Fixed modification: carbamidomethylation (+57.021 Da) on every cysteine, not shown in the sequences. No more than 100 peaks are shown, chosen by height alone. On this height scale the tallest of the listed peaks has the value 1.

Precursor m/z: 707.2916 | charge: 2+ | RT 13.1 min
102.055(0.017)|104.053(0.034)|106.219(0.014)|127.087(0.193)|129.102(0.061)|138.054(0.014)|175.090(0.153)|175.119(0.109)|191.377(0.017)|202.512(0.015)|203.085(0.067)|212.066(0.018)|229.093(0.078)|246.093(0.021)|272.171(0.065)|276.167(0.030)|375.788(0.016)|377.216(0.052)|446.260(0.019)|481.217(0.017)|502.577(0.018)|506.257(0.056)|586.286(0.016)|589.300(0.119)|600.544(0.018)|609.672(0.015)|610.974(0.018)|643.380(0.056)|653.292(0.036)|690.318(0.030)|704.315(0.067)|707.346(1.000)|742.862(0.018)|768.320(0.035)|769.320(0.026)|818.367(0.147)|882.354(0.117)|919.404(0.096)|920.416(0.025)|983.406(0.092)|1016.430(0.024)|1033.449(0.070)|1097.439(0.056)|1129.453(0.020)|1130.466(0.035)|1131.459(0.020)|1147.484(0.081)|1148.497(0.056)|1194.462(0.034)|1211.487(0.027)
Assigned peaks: 102.055 -> immonium E; 104.053 -> immonium M; 175.090 -> a2; 175.119 -> y1; 203.085 -> b2; 276.167 -> y2; 377.216 -> y3; 506.257 -> y4; 653.292 -> y5; 704.315 -> y6-CH4SO; 768.320 -> y6; 769.320 -> y6 13C; 818.367 -> y7-CH4SO; 882.354 -> y7; 983.406 -> y8; 1033.449 -> y9-CH4SO; 1097.439 -> y9; 1194.462 -> y10-NH3; 1211.487 -> y10
Best candidate: AMNNTNDM[Oxidation]ETTR
Conf.: high
Next best: none found
Modifications: oxidation on M8
Elemental formula: C52H88N18O24S2
Calculated mass: 1412.5660 Da
Explained intensity: 36%
Backbone bonds with an ion: 10 of 11
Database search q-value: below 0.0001
Taxon: Mytilus edulis
Precursor neutral mass: 1412.569 Da

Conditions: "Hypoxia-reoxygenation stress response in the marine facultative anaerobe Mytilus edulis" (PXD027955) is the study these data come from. The material is from Mytilus edulis. The protease used was trypsin. Recorded on Q Exactive.